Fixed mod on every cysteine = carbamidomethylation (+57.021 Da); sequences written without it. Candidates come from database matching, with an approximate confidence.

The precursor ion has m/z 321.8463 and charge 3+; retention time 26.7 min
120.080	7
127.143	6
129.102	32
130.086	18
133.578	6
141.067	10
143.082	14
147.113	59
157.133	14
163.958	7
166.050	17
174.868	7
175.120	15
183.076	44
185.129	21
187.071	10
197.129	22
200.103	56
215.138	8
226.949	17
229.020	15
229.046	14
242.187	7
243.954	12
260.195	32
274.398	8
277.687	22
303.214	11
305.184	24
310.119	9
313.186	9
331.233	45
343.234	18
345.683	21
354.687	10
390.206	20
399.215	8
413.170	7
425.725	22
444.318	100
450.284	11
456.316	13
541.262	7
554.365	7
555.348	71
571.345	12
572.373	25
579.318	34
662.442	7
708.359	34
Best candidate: LAAEEFKR (confidence 0.99)
Modified residues: none
Elemental formula: C43H70N12O13
Monoisotopic mass: 962.5185 Da
Intensity explained: 18%
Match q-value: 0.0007
Observed mass: 962.517 Da
Order not shown by the fragments: none
Annotation: 175.120: y1, 303.214: y2, 450.284: y3, 579.318: y4, 354.687: y5(2+), 390.206: y6(2+), 425.725: y7(2+), 185.129: b2, 345.683: y5-H2O(2+), 157.133: a2, 120.080: imm(F)

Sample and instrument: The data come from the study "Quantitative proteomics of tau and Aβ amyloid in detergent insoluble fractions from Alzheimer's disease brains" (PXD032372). Source organism: Homo sapiens. Recorded for this sample: material: frontal cortex; clinical group: Alzheimer's disease. Protease: trypsin. Spectra were acquired by HCD fragmentation; the instrument was Orbitrap Eclipse.